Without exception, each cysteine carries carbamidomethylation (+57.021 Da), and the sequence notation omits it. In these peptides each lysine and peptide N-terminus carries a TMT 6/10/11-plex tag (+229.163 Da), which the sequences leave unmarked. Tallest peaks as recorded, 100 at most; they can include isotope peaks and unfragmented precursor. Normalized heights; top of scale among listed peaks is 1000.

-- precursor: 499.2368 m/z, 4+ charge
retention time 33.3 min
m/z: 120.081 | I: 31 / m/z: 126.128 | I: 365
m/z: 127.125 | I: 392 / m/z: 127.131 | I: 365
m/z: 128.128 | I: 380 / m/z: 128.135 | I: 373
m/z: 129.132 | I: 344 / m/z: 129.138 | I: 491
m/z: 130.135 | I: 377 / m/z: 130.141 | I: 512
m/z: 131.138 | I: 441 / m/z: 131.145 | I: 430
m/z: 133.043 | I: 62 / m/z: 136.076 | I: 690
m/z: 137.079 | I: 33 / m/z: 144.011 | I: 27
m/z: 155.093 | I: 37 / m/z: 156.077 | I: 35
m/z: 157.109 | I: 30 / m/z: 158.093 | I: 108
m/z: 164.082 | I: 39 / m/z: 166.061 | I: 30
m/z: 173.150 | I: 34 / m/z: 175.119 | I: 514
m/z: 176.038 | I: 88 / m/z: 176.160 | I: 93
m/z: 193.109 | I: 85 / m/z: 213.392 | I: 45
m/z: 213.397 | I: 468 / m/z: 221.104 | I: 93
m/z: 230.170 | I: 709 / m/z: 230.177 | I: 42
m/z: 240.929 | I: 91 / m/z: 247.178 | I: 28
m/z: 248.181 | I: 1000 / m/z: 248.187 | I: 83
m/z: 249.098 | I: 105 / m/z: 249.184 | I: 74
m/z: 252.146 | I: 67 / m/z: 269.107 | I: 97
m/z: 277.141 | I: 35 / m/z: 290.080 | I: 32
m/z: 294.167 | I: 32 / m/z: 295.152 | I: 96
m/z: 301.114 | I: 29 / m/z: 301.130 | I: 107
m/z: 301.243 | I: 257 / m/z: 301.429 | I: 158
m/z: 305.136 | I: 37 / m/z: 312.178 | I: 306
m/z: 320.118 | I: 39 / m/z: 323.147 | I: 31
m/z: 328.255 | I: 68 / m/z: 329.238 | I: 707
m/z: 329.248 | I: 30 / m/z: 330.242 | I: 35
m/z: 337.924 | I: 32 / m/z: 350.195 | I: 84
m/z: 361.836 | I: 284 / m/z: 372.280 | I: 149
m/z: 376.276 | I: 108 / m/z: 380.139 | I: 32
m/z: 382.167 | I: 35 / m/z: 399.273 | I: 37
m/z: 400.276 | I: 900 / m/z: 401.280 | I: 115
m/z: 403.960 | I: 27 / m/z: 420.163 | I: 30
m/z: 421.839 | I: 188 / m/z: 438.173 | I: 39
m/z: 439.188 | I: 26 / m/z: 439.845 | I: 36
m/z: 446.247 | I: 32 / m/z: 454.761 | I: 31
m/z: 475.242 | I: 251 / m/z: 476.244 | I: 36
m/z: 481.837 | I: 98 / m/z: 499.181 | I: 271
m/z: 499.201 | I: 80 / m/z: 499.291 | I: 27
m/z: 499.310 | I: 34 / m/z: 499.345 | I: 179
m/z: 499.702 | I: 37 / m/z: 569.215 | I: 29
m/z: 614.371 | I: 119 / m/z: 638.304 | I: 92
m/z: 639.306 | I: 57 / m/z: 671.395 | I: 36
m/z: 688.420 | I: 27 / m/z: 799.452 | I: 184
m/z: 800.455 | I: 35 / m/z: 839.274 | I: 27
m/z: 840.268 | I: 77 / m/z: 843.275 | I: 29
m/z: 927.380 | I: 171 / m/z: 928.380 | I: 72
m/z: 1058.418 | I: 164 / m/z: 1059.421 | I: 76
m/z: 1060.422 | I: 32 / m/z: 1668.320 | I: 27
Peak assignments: 175.119 -> y1 +R; 312.178 -> y2 +H; 475.242 -> y3 +Y; 638.304 -> y4 +Y; 927.380 -> y6 +CE; 1058.418 -> y7 +M; 329.238 -> b1 +V; 400.276 -> b2 +A; 614.371 -> b4 +VN[Deamidated]; 671.395 -> b5 +G; 799.452 -> b6 +Q; 157.109 -> y1-H2O; 158.093 -> y1-NH3; 294.167 -> y2-H2O; 295.152 -> y2-NH3; 301.243 -> a1; 372.280 -> a2; 269.107 -> HM internal; 290.080 -> CE internal; 301.114 -> N[Deamidated]GQ internal; 301.130 -> YH internal; 323.147 -> GQH internal; 438.173 -> N[Deamidated]GQH internal; 133.043 -> imm C(cam); 136.076 -> imm Y; 230.170 -> tag ion; 126.128 -> reporter; 127.125 -> reporter; 127.131 -> reporter; 128.128 -> reporter; 128.135 -> reporter; 129.132 -> reporter; 129.138 -> reporter; 130.135 -> reporter; 130.141 -> reporter; 131.138 -> reporter; 131.145 -> reporter; 137.079 -> imm Y isotope; 330.242 -> b1 isotope; 401.280 -> b2 isotope; 476.244 -> y3 isotope; 639.306 -> y4 isotope; 800.455 -> b6 isotope; 928.380 -> y6 isotope; 1059.421 -> y7 isotope; 1060.422 -> y7 2nd isotope
Top candidate: VAVN[Deamidated]GQHMCEYYHR [98%]
Mods: deamidation on N4 | Formula: C83[13C]4H129N24[15N]O25S2 | Explained intensity: 69% | Cleavages seen: 11 of 13 | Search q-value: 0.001 | From protein: Galectin-9 (Lgals9, O08573) | Order not fixed by the main ion series: V3-N4, C9-E10

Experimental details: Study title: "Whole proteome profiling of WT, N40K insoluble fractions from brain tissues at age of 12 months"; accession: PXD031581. Sample source (organism): Mus musculus. Conditions of this sample: run type: fraction series; material: hippocampus; time: 12 months of age; extract: RIPA-insoluble fraction (8 M urea, 2% SDS); tmt mix: wild type and N40K transgenic; fraction: 36. Digestion enzyme: trypsin. These are HCD spectra acquired on Q Exactive HF.